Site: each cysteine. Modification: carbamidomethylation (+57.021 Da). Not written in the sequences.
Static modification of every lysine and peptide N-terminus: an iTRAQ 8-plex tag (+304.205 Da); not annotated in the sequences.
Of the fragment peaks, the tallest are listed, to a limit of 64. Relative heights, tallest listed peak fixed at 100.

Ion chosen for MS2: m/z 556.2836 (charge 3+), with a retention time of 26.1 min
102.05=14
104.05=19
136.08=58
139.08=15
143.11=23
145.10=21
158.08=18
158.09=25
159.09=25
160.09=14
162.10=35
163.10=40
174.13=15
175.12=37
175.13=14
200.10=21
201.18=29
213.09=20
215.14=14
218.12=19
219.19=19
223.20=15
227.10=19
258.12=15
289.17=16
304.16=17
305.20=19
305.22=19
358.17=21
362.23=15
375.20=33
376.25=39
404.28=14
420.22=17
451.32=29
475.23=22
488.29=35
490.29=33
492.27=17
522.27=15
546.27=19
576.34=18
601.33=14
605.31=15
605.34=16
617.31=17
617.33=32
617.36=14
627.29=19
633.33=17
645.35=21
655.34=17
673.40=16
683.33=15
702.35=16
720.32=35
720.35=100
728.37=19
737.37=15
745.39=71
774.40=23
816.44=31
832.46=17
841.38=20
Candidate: ANDDMAQEIAER
Match probability: 0.90
Elemental formula: C60[13C]7H111N20[15N]O26S
Monoisotopic mass: 1665.7935 Da
Mass error: +21.3 ppm
Matched intensity: 34%
Backbone bonds with an ion: 10 of 11
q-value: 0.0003
Protein's organism: Felis catus
Neutral mass: 1665.829 Da
Stretches of unproven order: M5-A6
Fragment annotation:
102.05=14 [?]
104.05=19 [immonium M]
136.08=58 [?]
139.08=15 [?]
143.11=23 [?]
145.10=21 [?]
158.08=18 [?]
158.09=25 [y1-NH3]
159.09=25 [?]
160.09=14 [?]
162.10=35 [?]
163.10=40 [?]
174.13=15 [?]
175.12=37 [y1]
175.13=14 [?]
200.10=21 [?]
201.18=29 [?]
213.09=20 [?]
215.14=14 [?]
218.12=19 [?]
219.19=19 [?]
223.20=15 [?]
227.10=19 [?]
258.12=15 [?]
289.17=16 [?]
304.16=17 [y2]
305.20=19 [?]
305.22=19 [?]
358.17=21 [y3-NH3]
362.23=15 [?]
375.20=33 [y3]
376.25=39 [b1]
404.28=14 [?]
420.22=17 [?]
451.32=29 [?]
475.23=22 [?]
488.29=35 [y4]
490.29=33 [b2]
492.27=17 [?]
522.27=15 [?]
546.27=19 [?]
576.34=18 [?]
601.33=14 [?]
605.31=15 [b3]
605.34=16 [?]
617.31=17 [?]
617.33=32 [y5]
617.36=14 [?]
627.29=19 [?]
633.33=17 [?]
645.35=21 [?]
655.34=17 [?]
673.40=16 [?]
683.33=15 [?]
702.35=16 [b4-H2O]
720.32=35 [?]
720.35=100 [b4]
728.37=19 [y6-NH3]
737.37=15 [?]
745.39=71 [y6]
774.40=23 [?]
816.44=31 [?]
832.46=17 [?]
841.38=20 [?]

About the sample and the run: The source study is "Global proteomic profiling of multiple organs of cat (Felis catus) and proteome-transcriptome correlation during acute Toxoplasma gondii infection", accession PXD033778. Sample origin: Felis catus. Experimental condition: time: 7 days post-infection. The digesting enzyme was trypsin. The instrument was TripleTOF 5600.